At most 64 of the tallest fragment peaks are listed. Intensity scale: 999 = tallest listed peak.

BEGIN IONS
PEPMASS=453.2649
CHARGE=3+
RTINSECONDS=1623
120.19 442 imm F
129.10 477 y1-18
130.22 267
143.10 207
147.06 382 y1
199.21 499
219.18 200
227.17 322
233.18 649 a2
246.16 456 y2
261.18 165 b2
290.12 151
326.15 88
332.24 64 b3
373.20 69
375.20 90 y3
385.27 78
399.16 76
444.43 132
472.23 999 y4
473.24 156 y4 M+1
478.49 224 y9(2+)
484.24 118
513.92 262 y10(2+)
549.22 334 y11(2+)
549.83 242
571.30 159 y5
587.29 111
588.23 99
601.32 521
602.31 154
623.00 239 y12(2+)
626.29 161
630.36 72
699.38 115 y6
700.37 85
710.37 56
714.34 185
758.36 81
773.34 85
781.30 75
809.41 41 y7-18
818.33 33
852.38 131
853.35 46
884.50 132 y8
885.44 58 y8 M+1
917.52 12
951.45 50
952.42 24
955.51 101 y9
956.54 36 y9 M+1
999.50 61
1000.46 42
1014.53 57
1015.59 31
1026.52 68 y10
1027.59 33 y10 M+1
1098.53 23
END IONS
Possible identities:
1) LFAAAGQKVPEVK, 99%
Mods: none
Chemical formula: C63H104N16O17
Calculated monoisotopic mass: 1356.7765 Da
Precursor mass error: -2.7 ppm
Matched intensity: 55%
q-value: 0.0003
Observed mass: 1356.773 Da

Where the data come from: Digestion was done with trypsin. Spectra were acquired by HCD fragmentation; the instrument was Orbitrap Fusion. MS2 resolution: low (0.5 m/z tolerance).